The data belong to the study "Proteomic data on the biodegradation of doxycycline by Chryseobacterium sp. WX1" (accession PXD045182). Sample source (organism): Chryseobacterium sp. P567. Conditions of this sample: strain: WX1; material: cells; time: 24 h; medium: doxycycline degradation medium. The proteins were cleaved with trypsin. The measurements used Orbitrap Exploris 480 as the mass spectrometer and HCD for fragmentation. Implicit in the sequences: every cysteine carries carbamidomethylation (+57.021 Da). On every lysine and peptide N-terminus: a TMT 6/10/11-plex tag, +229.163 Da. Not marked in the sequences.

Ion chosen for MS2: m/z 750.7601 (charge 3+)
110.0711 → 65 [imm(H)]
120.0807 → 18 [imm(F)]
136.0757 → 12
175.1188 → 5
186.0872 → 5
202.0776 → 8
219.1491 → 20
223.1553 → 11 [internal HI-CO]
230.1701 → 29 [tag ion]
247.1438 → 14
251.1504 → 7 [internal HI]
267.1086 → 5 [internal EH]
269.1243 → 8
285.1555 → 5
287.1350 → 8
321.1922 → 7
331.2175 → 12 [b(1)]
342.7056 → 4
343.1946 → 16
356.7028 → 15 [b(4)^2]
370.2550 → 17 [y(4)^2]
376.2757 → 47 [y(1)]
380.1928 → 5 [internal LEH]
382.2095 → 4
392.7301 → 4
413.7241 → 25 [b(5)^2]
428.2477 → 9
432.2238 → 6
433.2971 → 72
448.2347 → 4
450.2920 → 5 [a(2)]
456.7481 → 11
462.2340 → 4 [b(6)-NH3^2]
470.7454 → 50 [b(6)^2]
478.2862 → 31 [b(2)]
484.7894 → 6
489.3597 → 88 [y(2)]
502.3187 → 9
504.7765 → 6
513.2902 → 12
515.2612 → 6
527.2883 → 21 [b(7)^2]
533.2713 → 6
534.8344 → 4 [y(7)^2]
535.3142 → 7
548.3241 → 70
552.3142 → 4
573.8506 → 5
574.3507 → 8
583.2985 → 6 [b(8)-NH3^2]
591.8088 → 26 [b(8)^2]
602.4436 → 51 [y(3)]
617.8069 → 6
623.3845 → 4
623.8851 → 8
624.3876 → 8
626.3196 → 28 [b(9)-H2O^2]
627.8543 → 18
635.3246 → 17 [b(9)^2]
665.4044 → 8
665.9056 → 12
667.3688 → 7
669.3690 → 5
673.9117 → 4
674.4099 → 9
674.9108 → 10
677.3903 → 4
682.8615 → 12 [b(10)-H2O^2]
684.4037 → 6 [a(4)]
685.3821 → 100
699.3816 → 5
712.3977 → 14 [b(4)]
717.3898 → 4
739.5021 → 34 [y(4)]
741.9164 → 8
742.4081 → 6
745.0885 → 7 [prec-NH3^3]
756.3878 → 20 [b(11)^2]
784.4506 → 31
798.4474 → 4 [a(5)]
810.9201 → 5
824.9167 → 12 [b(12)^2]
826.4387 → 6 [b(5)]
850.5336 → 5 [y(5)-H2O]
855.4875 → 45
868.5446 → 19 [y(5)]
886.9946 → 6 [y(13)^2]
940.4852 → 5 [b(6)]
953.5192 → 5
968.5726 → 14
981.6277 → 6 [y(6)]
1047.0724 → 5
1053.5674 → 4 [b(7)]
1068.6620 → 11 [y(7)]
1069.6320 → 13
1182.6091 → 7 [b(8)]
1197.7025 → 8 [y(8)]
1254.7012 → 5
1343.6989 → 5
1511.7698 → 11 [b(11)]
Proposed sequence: TFPHNNLESLEHILK
How sure: confident
Mods: only the fixed ones; Error: +0.5 ppm; Bond coverage: 13 of 14; From protein: Aminotransferase class I/II-fold pyridoxal phosphate-dependent enzyme (EU348_21135, A0A411DT26); Residues: 174-188; Precursor neutral mass: 2249.258 Da